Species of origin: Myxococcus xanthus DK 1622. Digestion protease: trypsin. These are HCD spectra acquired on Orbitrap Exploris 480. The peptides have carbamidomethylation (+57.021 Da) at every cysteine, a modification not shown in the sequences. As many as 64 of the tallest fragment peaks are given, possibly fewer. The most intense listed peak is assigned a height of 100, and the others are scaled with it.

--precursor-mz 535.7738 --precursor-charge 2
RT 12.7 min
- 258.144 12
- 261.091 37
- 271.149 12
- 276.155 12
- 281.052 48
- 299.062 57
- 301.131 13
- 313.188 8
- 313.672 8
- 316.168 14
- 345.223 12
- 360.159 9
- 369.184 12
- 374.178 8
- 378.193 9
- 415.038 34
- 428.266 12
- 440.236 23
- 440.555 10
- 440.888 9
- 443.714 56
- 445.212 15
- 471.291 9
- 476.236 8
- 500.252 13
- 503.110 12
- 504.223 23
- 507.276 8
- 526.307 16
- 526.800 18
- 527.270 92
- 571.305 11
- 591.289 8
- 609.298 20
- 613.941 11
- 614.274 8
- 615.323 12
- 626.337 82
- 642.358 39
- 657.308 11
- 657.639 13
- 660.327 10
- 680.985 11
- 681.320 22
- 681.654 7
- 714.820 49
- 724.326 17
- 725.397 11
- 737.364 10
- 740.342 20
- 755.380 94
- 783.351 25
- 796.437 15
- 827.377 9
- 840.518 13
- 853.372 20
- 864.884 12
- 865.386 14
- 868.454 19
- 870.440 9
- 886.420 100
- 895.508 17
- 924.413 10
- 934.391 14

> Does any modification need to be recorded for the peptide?
The answer is no.

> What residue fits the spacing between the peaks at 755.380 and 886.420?
Observed 131.040, residue mass 131.040, matched to methionine (M).

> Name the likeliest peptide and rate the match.
1. ALMEVSGHAR (near certain, 99%)

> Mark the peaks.
440.236 is y4+ | 527.270 is y5+ | 626.337 is y6+ | 313.672 is y6++ | 755.380 is y7+ | 378.193 is y7++ | 886.420 is y8+ | 443.714 is y8++ | 500.252 is y9++ | 316.168 is b3+ | 445.212 is b4+ | 737.364 is y7-H2O+ | 369.184 is y7-H2O++ | 360.159 is int(MEV) | 374.178 is int(LME)